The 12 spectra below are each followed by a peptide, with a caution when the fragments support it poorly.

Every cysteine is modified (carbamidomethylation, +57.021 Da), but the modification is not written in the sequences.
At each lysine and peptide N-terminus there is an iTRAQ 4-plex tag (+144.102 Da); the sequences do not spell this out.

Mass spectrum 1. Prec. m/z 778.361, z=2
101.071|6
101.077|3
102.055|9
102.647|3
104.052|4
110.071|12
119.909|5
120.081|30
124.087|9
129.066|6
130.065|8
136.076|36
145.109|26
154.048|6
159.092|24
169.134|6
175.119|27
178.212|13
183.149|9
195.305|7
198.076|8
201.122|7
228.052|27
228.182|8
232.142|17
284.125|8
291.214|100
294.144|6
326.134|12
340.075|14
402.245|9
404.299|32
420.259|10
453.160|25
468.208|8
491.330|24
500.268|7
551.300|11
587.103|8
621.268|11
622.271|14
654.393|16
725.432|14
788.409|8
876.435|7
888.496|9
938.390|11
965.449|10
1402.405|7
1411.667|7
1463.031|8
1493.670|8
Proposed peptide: unassigned
Precursor neutral mass: 1554.707 Da

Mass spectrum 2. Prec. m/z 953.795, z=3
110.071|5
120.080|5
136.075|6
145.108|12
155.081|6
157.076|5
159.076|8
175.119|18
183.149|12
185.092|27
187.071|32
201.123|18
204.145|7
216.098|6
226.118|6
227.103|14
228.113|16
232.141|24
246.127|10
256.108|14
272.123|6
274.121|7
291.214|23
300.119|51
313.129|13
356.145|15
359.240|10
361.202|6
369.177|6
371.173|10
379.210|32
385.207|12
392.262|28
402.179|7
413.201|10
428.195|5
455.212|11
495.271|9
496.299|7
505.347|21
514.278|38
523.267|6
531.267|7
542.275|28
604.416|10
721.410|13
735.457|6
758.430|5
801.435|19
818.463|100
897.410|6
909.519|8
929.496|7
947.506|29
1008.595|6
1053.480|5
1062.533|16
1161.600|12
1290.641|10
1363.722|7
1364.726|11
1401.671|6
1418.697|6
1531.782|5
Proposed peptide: no reliable match
Precursor neutral mass: 2858.363 Da

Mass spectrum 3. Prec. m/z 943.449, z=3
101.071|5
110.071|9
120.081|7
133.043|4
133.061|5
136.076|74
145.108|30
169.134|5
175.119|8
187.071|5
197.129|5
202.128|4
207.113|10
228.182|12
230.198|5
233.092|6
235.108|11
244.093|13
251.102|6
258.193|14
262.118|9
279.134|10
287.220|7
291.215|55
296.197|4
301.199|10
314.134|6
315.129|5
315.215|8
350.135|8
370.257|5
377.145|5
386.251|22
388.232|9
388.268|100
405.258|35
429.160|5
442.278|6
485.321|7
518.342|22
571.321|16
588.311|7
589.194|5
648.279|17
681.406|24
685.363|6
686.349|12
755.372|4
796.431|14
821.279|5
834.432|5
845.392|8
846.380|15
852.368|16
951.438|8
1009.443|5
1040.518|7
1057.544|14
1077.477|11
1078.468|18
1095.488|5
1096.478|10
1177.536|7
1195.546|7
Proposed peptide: unassigned
Precursor neutral mass: 2827.325 Da

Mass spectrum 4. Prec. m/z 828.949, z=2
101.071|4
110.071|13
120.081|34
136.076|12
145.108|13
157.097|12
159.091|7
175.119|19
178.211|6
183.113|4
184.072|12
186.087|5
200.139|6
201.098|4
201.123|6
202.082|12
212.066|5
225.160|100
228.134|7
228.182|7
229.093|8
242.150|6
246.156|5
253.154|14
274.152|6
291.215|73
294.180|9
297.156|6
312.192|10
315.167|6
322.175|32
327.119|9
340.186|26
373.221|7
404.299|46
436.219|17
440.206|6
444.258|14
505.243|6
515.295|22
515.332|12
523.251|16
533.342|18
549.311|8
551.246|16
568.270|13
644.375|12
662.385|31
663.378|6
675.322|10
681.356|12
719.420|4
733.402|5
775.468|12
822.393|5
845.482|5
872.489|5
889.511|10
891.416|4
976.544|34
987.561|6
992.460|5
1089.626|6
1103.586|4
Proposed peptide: no reliable match
Precursor neutral mass: 1655.883 Da

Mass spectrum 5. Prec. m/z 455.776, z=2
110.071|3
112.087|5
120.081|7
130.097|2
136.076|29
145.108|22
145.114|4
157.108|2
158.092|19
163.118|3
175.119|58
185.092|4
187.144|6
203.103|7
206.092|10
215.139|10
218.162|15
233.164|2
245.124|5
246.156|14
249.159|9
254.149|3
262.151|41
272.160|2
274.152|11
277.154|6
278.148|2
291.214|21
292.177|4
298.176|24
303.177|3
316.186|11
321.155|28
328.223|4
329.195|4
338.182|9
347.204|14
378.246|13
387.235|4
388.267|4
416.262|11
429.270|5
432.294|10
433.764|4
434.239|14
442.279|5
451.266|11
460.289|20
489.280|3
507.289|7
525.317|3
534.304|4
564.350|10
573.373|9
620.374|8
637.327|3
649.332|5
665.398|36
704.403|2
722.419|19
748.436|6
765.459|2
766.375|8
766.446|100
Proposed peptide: no peptide assigned
Precursor neutral mass: 909.537 Da

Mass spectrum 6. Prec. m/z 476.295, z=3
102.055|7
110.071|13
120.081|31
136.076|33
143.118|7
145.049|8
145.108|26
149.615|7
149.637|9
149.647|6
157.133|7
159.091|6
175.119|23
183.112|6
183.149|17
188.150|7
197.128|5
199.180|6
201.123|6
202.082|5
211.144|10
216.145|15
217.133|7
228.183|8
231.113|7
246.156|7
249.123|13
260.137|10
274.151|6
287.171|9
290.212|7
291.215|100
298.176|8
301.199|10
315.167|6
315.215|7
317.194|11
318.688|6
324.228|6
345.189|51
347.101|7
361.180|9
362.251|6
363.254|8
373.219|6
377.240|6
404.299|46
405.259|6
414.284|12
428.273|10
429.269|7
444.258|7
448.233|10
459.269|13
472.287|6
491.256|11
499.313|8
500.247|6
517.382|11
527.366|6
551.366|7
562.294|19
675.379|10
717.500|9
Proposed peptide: no confident match
Precursor neutral mass: 1425.863 Da

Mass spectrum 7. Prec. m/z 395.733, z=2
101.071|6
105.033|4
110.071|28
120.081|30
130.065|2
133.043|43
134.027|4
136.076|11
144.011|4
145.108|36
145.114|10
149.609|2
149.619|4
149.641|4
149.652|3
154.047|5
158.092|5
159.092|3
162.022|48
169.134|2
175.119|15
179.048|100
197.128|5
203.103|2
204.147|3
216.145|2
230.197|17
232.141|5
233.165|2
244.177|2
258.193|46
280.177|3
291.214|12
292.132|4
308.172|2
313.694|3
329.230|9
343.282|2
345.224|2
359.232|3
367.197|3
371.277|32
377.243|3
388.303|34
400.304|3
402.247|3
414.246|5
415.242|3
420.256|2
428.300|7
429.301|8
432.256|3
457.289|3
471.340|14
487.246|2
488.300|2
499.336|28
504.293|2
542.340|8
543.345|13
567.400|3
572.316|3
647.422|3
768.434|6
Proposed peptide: no confident match
Precursor neutral mass: 789.451 Da

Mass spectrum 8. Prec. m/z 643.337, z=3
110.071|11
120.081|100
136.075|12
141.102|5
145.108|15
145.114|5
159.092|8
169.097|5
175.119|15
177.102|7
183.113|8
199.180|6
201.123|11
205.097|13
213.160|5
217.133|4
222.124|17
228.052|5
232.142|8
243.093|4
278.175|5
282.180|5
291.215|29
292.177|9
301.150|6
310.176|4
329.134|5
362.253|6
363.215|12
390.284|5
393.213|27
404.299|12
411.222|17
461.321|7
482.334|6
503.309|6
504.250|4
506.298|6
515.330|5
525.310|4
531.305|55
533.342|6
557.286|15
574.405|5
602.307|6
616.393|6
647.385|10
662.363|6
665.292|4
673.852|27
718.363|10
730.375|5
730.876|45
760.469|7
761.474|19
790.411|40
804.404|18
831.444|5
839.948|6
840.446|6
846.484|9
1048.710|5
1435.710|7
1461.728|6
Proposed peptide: none found
Precursor neutral mass: 1926.989 Da

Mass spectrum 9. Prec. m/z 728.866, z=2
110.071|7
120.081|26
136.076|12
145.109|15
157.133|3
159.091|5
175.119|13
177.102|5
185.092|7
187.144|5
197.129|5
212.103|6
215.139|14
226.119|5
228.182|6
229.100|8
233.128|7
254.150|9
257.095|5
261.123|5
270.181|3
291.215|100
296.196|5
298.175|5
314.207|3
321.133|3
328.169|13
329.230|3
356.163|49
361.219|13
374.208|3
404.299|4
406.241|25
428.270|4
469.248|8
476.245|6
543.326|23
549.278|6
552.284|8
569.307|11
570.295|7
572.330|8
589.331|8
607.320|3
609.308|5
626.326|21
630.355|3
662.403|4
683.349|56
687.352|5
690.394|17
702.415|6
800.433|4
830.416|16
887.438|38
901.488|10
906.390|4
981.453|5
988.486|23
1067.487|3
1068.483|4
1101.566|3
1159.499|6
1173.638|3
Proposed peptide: unidentified
Precursor neutral mass: 1455.717 Da

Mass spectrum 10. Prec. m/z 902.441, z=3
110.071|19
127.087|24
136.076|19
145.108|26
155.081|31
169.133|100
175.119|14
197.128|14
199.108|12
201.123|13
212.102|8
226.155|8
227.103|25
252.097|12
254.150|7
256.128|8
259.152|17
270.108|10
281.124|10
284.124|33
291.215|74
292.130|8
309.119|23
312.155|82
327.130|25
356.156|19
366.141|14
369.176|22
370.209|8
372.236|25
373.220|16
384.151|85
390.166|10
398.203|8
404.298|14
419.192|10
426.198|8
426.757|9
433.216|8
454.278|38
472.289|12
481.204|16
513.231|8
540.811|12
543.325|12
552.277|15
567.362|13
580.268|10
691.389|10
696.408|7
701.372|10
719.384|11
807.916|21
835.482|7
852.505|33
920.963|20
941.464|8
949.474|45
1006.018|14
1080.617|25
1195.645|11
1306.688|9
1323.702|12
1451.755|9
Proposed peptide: no peptide assigned
Precursor neutral mass: 2704.301 Da

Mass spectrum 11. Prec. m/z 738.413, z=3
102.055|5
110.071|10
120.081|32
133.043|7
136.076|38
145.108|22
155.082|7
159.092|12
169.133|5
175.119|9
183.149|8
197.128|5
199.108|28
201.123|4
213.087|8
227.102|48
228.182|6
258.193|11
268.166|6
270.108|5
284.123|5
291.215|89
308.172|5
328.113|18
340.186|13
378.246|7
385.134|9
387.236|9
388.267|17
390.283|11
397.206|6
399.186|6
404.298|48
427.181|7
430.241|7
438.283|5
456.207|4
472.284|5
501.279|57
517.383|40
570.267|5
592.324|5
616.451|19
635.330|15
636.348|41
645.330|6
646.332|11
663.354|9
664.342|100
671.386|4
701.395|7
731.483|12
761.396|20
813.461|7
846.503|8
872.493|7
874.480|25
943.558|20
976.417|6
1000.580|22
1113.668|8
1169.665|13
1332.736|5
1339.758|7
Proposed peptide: not identified
Precursor neutral mass: 2212.217 Da

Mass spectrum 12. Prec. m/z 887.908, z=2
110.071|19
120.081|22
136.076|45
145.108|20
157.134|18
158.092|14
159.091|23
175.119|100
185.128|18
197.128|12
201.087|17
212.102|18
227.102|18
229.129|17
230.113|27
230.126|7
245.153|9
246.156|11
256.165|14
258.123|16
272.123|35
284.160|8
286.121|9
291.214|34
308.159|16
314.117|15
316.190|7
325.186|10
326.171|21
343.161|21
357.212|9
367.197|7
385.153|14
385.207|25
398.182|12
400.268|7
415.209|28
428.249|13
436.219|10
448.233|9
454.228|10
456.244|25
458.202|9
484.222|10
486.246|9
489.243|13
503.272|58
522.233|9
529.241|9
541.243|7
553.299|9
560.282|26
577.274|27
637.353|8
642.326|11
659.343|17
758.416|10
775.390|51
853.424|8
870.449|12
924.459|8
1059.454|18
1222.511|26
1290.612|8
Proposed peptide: no peptide assigned
Precursor neutral mass: 1773.801 Da

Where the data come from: Taxonomy: Mus musculus. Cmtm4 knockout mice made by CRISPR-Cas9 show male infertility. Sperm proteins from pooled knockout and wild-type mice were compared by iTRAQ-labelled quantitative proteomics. Sample details: material: sperm; itraq mix: Cmtm4 knockout and wild type. Digestion protease: trypsin. Analysis was carried out on Q Exactive.